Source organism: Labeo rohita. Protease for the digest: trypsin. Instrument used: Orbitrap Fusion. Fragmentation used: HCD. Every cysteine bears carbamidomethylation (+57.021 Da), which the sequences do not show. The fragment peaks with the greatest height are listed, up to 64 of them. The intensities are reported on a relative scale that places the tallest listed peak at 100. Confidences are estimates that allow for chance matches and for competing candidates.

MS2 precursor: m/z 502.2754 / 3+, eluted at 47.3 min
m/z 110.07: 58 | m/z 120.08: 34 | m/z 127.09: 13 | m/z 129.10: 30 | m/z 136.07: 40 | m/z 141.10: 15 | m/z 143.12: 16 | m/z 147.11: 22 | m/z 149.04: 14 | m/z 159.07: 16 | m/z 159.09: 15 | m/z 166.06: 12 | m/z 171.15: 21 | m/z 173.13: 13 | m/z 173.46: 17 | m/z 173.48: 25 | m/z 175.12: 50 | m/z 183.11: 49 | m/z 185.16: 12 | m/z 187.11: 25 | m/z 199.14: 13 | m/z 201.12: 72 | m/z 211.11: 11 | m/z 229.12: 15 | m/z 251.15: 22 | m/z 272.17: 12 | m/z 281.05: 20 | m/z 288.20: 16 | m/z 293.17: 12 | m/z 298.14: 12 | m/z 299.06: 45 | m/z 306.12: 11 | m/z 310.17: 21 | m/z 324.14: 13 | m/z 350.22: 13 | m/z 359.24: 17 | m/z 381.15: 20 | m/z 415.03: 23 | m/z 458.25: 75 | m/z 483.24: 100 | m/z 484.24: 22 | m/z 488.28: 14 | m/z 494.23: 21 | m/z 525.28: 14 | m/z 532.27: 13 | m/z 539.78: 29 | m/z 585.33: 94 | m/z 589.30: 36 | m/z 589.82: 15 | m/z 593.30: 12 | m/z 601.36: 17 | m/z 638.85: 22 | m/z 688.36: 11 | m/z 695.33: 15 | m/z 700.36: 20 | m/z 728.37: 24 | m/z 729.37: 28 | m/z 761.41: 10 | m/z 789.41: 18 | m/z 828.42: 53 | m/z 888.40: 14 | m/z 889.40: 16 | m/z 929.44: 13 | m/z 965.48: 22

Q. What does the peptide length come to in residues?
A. Number of residues: 13.

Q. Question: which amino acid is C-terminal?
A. Arginine, written R.

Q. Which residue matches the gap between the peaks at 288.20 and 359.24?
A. Difference 71.04, in line with alanine (A) (residue mass 71.04).

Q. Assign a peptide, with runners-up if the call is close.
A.
#1 EVVVIHQDPEALR - 0.99

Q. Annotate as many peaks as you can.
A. 110.07 -> imm(H), 175.12 -> y1, 201.12 -> a2, 211.11 -> b2-H2O, 229.12 -> b2, 288.20 -> y2, 293.17 -> y5++, 298.14 -> PEA internal, 310.17 -> b3-H2O, 350.22 -> VIH internal, 359.24 -> y3, 381.15 -> HQD internal, 483.24 -> y8++, 488.28 -> y4, 494.23 -> IHQD internal, 539.78 -> y9++, 585.33 -> y5, 638.85 -> y11++, 700.36 -> y6, 828.42 -> y7, 965.48 -> y8

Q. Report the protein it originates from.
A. isoleucine--tRNA ligase (ROHU_016585, A0A498NJ41), residues 787 to 799.

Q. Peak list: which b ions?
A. b2.

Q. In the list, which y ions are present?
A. y1, y2, y3, y4, y5, y6, y7, y8, y9 and y11.